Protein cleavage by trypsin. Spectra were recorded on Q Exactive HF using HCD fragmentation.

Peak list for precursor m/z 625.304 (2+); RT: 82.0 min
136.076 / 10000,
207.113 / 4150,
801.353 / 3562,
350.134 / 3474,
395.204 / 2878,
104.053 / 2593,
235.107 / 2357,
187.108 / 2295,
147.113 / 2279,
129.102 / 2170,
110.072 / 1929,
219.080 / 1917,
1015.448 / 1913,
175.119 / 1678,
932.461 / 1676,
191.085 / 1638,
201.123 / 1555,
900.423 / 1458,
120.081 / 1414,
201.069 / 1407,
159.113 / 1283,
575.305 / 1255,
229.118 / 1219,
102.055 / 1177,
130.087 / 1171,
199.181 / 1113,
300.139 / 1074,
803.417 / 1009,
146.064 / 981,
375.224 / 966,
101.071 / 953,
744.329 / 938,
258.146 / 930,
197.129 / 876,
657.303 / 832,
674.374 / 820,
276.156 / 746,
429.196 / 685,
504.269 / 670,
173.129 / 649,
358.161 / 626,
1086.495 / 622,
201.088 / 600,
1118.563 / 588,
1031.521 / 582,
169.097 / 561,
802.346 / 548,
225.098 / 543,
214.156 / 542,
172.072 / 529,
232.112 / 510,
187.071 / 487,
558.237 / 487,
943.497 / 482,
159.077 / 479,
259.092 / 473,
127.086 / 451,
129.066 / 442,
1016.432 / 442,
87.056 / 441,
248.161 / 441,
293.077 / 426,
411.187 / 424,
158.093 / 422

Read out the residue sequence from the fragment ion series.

The 2+ precursor at m/z 625.304 corresponds to a neutral mass of 1248.593 Da.

y series, reading in from the C-terminus, initial value water plus a proton (19.018):
y1 147.113: +128.095 = K
y2 276.156: +129.043 = E
y3 375.224: +99.068 = V
y4 504.269: +129.045 = E
y5 575.305: +71.036 = A
y6 674.374: +99.069 = V
y7 803.417: +129.043 = E
y8 932.461: +129.044 = E
y9 1031.521: +99.060 = V
y10 1118.563: +87.042 = S
From the last y ion up to MH+: 131.04 = M

The matching peptide is MSVEEVAEVEK; 1248.591 Da is its calculated mass.

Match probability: 0.99
Fragment matches:
immonium E 102.055
immonium M 104.053
y1-H2O 129.102
y1-NH3 130.087
y1 147.113
a2 191.085
b2-H2O 201.069
b2 219.080
y2-H2O 258.146
y2 276.156
b3-H2O 300.139
internal-VEE 358.161
y3 375.224
internal-EEVA 429.196
y4 504.269
y5 575.305
y6 674.374
y7 803.417
y8 932.461
y9 1031.521
y10 1118.563